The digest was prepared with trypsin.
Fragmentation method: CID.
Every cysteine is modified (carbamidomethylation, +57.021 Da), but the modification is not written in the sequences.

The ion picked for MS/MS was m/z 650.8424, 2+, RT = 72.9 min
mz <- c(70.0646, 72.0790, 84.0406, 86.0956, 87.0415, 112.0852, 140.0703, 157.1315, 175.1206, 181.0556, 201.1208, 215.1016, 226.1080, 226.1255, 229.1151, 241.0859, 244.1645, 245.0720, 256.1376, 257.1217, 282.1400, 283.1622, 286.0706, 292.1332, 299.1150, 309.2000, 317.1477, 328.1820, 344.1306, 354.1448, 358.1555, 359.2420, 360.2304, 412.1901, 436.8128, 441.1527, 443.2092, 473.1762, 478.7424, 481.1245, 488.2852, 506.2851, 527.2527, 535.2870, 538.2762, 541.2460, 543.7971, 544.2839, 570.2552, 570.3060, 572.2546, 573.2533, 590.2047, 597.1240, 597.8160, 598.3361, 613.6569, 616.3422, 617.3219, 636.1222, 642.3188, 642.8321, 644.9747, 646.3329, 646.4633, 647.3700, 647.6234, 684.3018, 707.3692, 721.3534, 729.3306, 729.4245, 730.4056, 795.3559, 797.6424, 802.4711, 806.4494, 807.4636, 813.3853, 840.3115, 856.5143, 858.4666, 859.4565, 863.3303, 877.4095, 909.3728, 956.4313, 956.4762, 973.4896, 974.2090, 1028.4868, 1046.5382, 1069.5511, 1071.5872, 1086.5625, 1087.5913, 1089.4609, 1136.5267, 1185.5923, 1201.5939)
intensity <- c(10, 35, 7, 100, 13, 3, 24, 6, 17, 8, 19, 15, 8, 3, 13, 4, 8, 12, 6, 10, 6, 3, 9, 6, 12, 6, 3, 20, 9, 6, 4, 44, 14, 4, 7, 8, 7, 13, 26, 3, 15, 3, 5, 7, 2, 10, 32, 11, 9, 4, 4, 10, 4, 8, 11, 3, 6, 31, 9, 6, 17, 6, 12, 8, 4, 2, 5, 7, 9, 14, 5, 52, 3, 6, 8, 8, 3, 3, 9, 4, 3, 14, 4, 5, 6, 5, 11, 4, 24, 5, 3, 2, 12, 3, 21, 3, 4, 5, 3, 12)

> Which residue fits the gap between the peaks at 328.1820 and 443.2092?
The interval measures 115.0272 and matches aspartate (D), residue mass 115.0269.

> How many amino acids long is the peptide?
Number of residues: 11.

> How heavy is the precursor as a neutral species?
Subtract 1.00728 from the m/z and multiply the result by 2: 1299.670 Da.

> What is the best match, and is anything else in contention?
VDIDELQELAR
Reliability: very likely, 90%

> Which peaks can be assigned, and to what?
y1 175.1206
y3 359.2420
y4 488.2852
y5 616.3422
y6 729.4245
y7 858.4666
y8 973.4896
y9 1086.5625
y9(2+) 543.7971
y10 1201.5939
b2 215.1016
b3 328.1820
b4 443.2092
b5 572.2546
b7 813.3853
y5-H2O 598.3361
y8-NH3 956.4762
y8-NH3(2+) 478.7424
y9-NH3 1069.5511
y9-NH3(2+) 535.2870
prec-NH3(2+) 642.3188
V immonium 72.0790
L/I immonium 86.0956
R-NH3 immonium 112.0852

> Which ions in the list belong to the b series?
b2, b3, b4, b5 and b7.